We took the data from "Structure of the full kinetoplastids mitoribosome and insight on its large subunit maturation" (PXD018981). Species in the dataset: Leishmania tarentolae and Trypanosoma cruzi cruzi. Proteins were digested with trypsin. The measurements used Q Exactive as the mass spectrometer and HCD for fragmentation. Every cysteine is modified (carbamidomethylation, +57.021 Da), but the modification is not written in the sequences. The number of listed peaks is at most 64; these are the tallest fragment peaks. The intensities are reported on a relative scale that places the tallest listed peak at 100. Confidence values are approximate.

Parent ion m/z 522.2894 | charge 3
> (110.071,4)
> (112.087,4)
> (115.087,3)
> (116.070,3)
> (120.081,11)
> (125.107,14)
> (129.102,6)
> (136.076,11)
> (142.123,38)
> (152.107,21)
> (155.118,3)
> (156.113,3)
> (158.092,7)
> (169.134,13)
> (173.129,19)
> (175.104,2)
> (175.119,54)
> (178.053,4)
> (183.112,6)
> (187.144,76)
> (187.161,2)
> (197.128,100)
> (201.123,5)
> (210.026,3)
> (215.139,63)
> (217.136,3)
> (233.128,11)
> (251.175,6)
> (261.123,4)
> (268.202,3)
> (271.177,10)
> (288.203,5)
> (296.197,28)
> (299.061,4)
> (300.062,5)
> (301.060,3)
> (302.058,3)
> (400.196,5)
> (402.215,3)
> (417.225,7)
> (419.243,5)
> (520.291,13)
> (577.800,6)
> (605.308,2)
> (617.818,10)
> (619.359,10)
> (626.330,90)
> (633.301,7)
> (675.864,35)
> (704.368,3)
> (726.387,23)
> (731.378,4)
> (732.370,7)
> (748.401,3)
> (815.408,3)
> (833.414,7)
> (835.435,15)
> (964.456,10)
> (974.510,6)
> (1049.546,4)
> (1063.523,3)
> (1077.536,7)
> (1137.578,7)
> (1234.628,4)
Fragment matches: 112.087 is immonium R-NH3, 136.076 is immonium Y, 158.092 is y1-NH3, 173.129 is internal TV-CO, 175.119 is y1, 183.112 is internal TV-H2O, 187.144 is a2, 197.128 is b2-H2O, 201.123 is internal TV, 215.139 is b2, 233.128 is internal PY-CO, 261.123 is internal PY, 271.177 is y2-NH3, 288.203 is y2, 296.197 is b3-H2O, 402.215 is y3-NH3, 417.225 is internal PYR, 419.243 is y3, 520.291 is y4, 577.800 is y9^2, 617.818 is y10-NH3^2, 619.359 is y5, 626.330 is y10^2, 633.301 is internal PYRSE, 675.864 is y11^2, 726.387 is y12^2, 731.378 is y6-NH3, 732.370 is internal PYRSEV, 748.401 is y6, 835.435 is y7, 974.510 is y8-NH3, 1137.578 is y9-NH3, 1234.628 is y10-NH3
First choice: LTVPYRSEVTMIR (confidence 99%)
Formula: C69H117N19O20S; Monoisotopic mass: 1563.8443 Da; Explained intensity: 76%; Protein match: Uncharacterized protein (LtaPh_2007100, A0A640KFB2); Residues: 26-38; Protein's organism: Leishmania tarentolae; Neutral mass: 1563.846 Da; Order taken from the database: Y5-R6